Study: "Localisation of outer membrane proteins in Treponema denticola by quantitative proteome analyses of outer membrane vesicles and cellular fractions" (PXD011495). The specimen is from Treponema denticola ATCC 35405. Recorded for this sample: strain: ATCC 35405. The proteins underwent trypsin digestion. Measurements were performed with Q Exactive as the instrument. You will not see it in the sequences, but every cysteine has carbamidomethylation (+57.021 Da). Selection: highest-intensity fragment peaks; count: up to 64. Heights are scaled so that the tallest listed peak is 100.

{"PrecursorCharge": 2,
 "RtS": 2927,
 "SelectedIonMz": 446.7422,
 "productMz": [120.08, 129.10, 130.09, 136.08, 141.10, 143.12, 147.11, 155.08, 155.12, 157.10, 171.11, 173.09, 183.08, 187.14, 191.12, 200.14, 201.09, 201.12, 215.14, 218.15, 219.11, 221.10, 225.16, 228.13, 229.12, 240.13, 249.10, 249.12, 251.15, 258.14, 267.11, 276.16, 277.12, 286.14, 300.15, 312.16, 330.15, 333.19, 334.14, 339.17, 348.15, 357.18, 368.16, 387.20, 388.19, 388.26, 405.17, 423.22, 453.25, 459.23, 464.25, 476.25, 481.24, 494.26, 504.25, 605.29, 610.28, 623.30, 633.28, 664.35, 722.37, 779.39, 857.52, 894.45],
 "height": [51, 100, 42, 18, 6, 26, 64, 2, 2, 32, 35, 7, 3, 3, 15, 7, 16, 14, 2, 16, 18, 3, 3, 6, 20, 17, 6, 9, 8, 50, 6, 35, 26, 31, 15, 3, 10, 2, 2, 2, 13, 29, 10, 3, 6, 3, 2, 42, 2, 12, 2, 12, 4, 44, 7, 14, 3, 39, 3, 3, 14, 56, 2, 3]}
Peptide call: LGVEAFEK (confidence 99%)
Elemental formula: C41H65N9O13; Theoretical neutral mass: 891.4702 Da; Share of listed intensity explained: 83%; Bond coverage: 7 of 7; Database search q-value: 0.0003; Source protein: Large ribosomal subunit protein uL3 (rplC, Q73PN1); Precursor neutral mass: 891.470 Da
Fragment annotation: 120.08 -> imm. F, 129.10 -> y1-H2O+, 130.09 -> y1-NH3+, 143.12 -> a2+, 147.11 -> y1+, 157.10 -> GV internal, 171.11 -> b2+, 173.09 -> EA-CO internal, 183.08 -> EA-H2O internal, 191.12 -> AF-CO internal, 201.09 -> EA internal, 201.12 -> VE-CO internal, 219.11 -> AF internal, 229.12 -> VE internal, 249.12 -> FE-CO internal, 258.14 -> y2-H2O+, 276.16 -> y2+, 277.12 -> FE internal, 286.14 -> GVE internal, 300.15 -> VEA internal, 312.16 -> y5++, 330.15 -> EAF-H2O internal, 348.15 -> EAF internal, 357.18 -> GVEA internal, 423.22 -> y3+, 476.25 -> y4-H2O+, 494.26 -> y4+, 605.29 -> y5-H2O+, 623.30 -> y5+, 722.37 -> y6+, 779.39 -> y7+